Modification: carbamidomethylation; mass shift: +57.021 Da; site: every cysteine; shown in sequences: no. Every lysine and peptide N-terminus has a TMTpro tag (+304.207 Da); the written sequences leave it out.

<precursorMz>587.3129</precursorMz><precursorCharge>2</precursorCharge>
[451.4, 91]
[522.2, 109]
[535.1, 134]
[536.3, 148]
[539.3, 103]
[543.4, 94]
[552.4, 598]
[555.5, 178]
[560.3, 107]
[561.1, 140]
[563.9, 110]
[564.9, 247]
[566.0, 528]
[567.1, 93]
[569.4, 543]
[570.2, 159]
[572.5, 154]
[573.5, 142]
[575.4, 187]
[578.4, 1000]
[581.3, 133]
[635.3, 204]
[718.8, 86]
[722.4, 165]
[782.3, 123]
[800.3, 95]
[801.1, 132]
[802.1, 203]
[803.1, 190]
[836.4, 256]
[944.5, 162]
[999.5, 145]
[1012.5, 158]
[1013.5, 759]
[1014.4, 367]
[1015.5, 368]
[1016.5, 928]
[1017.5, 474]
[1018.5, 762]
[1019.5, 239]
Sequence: SGSVSNYR
Confidence: near certain
Elemental formula: C43[13C]7H81N13[15N]2O17
Theoretical neutral mass: 1172.6110 Da
Precursor error: +0.2 ppm
Explained intensity: 21%
Bond coverage: 6 of 7
Protein: 5'-AMP-activated protein kinase catalytic subunit alpha-1 (PRKAA1, Q13131)
Residues: 494-501
Organism: Homo sapiens
What each peak is: y4 539.3; y7 782.3; b3 536.3; b4 635.3; b5 722.4; b6 836.4; b7 999.5; y4-17 522.2; parent-18^2 578.4

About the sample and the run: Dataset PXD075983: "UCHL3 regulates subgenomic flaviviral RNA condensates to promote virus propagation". The sample under study is from Homo sapiens. The digestion used trypsin. Note that the data were acquired on Q Exactive HF with CID fragmentation. Fragment m/z values are accurate only to about 0.5.